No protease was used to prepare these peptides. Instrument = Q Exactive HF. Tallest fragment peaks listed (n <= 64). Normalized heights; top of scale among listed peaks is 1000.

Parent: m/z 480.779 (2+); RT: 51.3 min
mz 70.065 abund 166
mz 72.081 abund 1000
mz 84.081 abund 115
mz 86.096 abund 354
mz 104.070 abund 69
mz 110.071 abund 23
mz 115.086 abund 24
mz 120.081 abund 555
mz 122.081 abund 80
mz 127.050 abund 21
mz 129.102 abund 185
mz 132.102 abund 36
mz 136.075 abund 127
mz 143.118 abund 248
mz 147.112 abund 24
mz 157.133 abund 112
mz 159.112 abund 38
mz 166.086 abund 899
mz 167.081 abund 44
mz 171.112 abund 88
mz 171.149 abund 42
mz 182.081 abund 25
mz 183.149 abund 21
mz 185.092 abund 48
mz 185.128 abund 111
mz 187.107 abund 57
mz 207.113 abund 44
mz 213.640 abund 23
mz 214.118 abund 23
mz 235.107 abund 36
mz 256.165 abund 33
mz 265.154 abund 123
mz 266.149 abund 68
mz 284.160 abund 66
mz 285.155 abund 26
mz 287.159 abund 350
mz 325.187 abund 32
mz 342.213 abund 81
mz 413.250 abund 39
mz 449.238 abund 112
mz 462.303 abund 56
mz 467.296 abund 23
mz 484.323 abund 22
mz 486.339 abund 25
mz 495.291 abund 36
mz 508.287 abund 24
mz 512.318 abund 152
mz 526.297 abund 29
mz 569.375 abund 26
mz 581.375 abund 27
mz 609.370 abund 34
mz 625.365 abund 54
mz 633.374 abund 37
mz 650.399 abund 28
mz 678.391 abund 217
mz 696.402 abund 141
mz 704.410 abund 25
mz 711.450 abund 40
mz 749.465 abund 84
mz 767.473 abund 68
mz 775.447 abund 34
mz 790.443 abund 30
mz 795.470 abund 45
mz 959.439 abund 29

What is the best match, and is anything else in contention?
AVKNVPSVF
Posterior probability: 99%

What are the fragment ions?
y1: 166.09
y2: 265.15
y4: 449.24
y7: 790.44
b2: 171.11
b4: 413.25
b5: 512.32
b6: 609.37
b7: 696.40
b8: 795.47
b5-NH3: 495.29
b7-H2O: 678.39
a2: 143.12
a5: 484.32
a6: 581.38
a8: 767.47
SV-CO internal: 159.11
PS-H2O internal: 167.08
PS internal: 185.09
SV internal: 187.11
NV internal: 214.12
VPS-H2O internal: 266.15
VPS internal: 284.16
VKN internal: 342.21
imm. P: 70.07
imm. V: 72.08
imm. K-NH3: 84.08
imm. F: 120.08